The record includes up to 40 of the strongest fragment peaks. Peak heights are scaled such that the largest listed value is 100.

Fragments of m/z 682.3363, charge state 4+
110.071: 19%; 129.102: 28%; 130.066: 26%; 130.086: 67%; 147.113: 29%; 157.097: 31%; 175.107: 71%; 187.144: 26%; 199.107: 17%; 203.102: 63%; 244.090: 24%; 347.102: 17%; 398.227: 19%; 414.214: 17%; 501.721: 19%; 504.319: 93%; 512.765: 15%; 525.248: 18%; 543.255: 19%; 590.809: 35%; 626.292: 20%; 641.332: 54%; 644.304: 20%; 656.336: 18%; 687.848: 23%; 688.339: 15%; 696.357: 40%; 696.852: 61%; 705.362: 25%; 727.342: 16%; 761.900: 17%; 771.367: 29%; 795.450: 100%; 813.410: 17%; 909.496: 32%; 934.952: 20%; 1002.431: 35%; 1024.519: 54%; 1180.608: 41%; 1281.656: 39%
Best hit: TTPTGWTLDQCIQTGVDNPGHPFIK - 99%
Modified residues: none | Elemental formula: C121H184N32O38S | Calculated mass: 2725.3170 Da | Explained intensity: 83% | Bonds covered: 13 of 24
Labelled peaks: 110.071 is imm(H), 129.102 is y1-H2O, 130.086 is y1-NH3, 147.113 is y1, 157.097 is GV internal, 175.107 is a2, 199.107 is TP internal, 203.102 is b2, 347.102 is DQC internal, 398.227 is y7^2, 504.319 is y4, 512.765 is y9^2, 543.255 is PTGWT internal, 590.809 is y11^2, 626.292 is b6-H2O, 641.332 is y12^2, 644.304 is b6, 656.336 is PTGWTL internal, 696.357 is y13-H2O^2, 696.852 is y13-NH3^2, 705.362 is y13^2, 727.342 is b7-H2O, 761.900 is y14^2, 795.450 is y7, 813.410 is y15^2, 909.496 is y8, 934.952 is y17^2, 1024.519 is y9, 1180.608 is y11, 1281.656 is y12

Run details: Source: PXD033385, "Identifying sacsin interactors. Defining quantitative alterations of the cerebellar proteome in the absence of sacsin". Organisms in this study: Homo sapiens and Mus musculus. Recorded for this sample: strain: C57BL/6; material: cerebellum; genotype: wild type; extract: whole tissue lysate (8 M urea); method: Orbitrap Exploris 480. Protease: trypsin. The technique used to fragment the peptides was HCD.